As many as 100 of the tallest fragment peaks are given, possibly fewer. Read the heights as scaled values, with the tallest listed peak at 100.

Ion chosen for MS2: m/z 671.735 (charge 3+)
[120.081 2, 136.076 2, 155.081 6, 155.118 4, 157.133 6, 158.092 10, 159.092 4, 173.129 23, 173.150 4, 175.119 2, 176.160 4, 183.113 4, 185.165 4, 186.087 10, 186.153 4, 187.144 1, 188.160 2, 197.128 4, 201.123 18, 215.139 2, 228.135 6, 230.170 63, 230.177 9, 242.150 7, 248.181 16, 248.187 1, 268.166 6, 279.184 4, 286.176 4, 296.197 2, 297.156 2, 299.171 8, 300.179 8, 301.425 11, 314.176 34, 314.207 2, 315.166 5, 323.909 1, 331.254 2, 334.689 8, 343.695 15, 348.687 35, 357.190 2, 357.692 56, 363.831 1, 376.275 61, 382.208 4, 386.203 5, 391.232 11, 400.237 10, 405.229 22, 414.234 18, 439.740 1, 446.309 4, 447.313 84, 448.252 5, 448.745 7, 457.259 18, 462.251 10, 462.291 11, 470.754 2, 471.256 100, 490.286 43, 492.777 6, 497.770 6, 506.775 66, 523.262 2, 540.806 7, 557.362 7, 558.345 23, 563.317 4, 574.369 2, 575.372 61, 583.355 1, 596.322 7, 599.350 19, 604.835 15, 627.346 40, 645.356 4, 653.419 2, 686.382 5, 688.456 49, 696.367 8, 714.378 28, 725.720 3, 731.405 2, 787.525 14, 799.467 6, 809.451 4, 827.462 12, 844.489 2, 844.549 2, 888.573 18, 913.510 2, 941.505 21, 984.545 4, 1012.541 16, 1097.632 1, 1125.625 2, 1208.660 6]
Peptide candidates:
1. (+229.16)-PYHSLNAITVLQAK(+229.16) (99%)
Modified residues: a TMT 6/10/11-plex tag on the N-terminus and a TMT 6/10/11-plex tag on K14 | Monoisotopic mass: 2012.1824 Da | Bonds covered: 12 of 13 | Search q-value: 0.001 | Protein: Protein phosphatase 1 regulatory subunit 29 (Elfn2, Q68FM6) | Protein positions: 231-244 | Species: Mus musculus | Order taken from the database: P1-Y2
Fragment annotation:
136.076,imm. Y
158.092,int(NA-CO)
173.129,int(SL-CO)
183.113,int(SL-H2O)
186.087,int(NA)
187.144,int(IT-CO)
197.128,int(IT-H2O)
201.123,int(SL)
215.139,int(IT)
228.135,int(LN)
230.170,whole tag
242.150,int(LQ)
268.166,int(AIT-H2O)
286.176,int(AIT)
296.197,int(ITV-H2O)
297.156,int(SLN-H2O)
299.171,int(LNA)
314.176,b3 2+
314.207,int(ITV)
315.166,int(SLN)
348.687,b4-H2O 2+
357.692,b4 2+
376.275,y1
386.203,int(SLNA)
405.229,b5-H2O 2+
414.234,b5 2+
447.313,y2
462.251,b6-H2O 2+
462.291,a2
471.256,b6 2+
490.286,b2
497.770,b7-H2O 2+
506.775,b7 2+
557.362,y3-H2O
558.345,y3-NH3
563.317,b8 2+
575.372,y3
599.350,a3
604.835,b9-H2O 2+
627.346,b3
686.382,a4
688.456,y4
696.367,b4-H2O
714.378,b4
787.525,y5
799.467,a5
809.451,b5-H2O
827.462,b5
888.573,y6
913.510,a6
941.505,b6
984.545,a7
1012.541,b7
1097.632,a8
1125.625,b8
1208.660,b9-H2O

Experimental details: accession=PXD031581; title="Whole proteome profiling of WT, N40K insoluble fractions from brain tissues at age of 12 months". Organism: Mus musculus. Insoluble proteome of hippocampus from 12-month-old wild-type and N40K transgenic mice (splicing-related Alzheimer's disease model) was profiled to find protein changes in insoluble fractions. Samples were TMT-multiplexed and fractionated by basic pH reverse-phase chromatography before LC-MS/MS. The sample: run type: fraction series; material: hippocampus; time: 12 months of age; extract: RIPA-insoluble fraction (8 M urea, 2% SDS); tmt mix: wild type and N40K transgenic; fraction: 33. Proteolysis was carried out with trypsin. Mass spectrometer: Q Exactive HF. Fragmentation method: HCD.